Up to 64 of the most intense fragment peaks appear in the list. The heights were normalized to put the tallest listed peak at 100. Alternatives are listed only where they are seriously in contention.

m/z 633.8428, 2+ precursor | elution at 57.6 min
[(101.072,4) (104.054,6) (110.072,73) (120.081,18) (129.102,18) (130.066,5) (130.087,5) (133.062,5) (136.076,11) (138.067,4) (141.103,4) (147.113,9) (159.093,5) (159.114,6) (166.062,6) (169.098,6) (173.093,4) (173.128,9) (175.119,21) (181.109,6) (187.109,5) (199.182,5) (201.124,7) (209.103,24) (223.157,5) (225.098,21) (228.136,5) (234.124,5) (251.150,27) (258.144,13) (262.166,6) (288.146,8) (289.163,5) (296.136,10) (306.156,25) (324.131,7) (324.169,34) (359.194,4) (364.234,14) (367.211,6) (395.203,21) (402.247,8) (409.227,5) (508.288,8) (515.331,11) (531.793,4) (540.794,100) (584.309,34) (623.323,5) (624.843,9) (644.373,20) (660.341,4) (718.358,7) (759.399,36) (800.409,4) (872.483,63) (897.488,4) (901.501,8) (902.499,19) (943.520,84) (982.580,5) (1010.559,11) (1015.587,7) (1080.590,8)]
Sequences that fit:
* VSHALDELLNR [0.99]
Mods: none
Formula: C54H91N17O18
Calculated mass: 1265.6728 Da
Backbone bonds with an ion: 10 of 10
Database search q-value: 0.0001
Precursor neutral mass: 1265.671 Da
Identified fragments:
110.072 → Imm-H
159.114 → a2
169.098 → b2-H2O
175.119 → y1
181.109 → HA-CO internal
187.109 → b2
209.103 → HA internal
225.098 → SH internal
228.136 → LN internal
289.163 → y2
296.136 → SHA internal
306.156 → b3-H2O
324.169 → b3
367.211 → a4
395.203 → b4
402.247 → y3
508.288 → b5
515.331 → y4
531.793 → y9-H2O²⁺
540.794 → y9²⁺
584.309 → y10²⁺
624.843 → precursor-H2O²⁺
644.373 → y5
759.399 → y6
872.483 → y7
943.520 → y8
1080.590 → y9

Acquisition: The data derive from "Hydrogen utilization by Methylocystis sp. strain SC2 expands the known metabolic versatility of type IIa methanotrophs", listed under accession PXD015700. The material is from Methylocystis hydrogenophila. The peptides result from digestion with trypsin. Analysis was carried out on Q Exactive.